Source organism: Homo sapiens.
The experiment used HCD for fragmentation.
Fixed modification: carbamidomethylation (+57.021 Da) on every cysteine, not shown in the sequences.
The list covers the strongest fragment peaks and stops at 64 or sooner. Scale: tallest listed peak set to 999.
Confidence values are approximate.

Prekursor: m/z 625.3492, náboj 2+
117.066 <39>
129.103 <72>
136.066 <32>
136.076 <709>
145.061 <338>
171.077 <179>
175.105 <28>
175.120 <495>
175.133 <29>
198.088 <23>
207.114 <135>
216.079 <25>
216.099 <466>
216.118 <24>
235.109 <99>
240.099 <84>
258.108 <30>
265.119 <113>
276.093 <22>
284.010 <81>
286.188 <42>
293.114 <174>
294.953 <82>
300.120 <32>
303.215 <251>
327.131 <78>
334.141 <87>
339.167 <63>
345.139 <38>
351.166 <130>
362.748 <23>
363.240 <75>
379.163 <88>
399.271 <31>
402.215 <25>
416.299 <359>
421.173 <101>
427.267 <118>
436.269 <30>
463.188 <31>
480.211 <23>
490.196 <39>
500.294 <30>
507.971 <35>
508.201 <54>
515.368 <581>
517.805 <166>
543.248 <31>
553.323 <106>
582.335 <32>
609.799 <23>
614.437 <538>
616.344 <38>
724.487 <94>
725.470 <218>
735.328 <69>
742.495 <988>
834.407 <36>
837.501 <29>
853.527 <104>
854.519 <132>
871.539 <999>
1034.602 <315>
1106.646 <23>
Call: SGAYEQVVIKR
Estimated probability: 99%
Modifications: none
Theoretical neutral mass: 1248.6826 Da
Intensity explained: 87%
Bond coverage: 9 of 10
Source protein: EEIG family member 2 (EEIG2, Q5T8I3)
Location: 350-360
Protein's organism: Homo sapiens
Annotation: 117.066 (a2), 136.076 (Y immonium), 145.061 (b2), 175.120 (y1), 198.088 (b3-H2O), 207.114 (int. AY-CO), 216.099 (b3), 235.109 (int. AY), 240.099 (int. EQ-H2O), 258.108 (int. EQ), 265.119 (int. YE-CO), 286.188 (y2-NH3), 293.114 (int. YE), 303.215 (y2), 351.166 (a4), 363.240 (y6-NH3^2+), 379.163 (b4), 399.271 (y3-NH3), 416.299 (y3), 421.173 (int. YEQ), 427.267 (y7-H2O^2+), 436.269 (y7^2+), 480.211 (a5), 490.196 (b5-H2O), 508.201 (b5), 515.368 (y4), 517.805 (y8^2+), 553.323 (y9^2+), 614.437 (y5), 616.344 (parent-H2O^2+), 725.470 (y6-NH3), 735.328 (b7), 742.495 (y6), 834.407 (b8), 853.527 (y7-H2O), 854.519 (y7-NH3), 871.539 (y7), 1034.602 (y8)